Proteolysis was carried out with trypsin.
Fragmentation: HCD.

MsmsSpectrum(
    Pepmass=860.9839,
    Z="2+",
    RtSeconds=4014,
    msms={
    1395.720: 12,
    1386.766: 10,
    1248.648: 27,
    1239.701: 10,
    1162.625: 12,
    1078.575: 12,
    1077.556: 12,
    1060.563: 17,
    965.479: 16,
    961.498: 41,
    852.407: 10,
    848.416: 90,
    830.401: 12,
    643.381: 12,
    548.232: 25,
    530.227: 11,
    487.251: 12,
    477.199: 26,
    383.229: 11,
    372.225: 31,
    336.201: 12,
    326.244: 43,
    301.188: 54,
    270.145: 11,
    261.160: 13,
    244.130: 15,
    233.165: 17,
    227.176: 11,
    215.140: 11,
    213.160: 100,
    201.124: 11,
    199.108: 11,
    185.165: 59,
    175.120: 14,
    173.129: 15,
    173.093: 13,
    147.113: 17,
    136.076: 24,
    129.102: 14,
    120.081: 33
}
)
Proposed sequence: VILFSTVLPTYDAPGK 0.99
Modifications: none; Calculated mass: 1719.9447 Da; Intensity explained: 80%
Labelled peaks:
120.08	immonium F
129.10	y1-H2O
136.08	immonium Y
147.11	y1
173.13	int(TV-CO)
185.17	a2
199.11	int(PT)
201.12	int(TV)
213.16	b2
227.18	int(IL)
233.17	int(LF-CO)
261.16	int(LF)
301.19	y3
326.24	b3
372.23	y4
477.20	int(PTYD)
487.25	y5
548.23	int(PTYDA)
643.38	b6-H2O
830.40	y8-H2O
848.42	y8
961.50	y9
1060.56	y10
1248.65	y12
1395.72	y13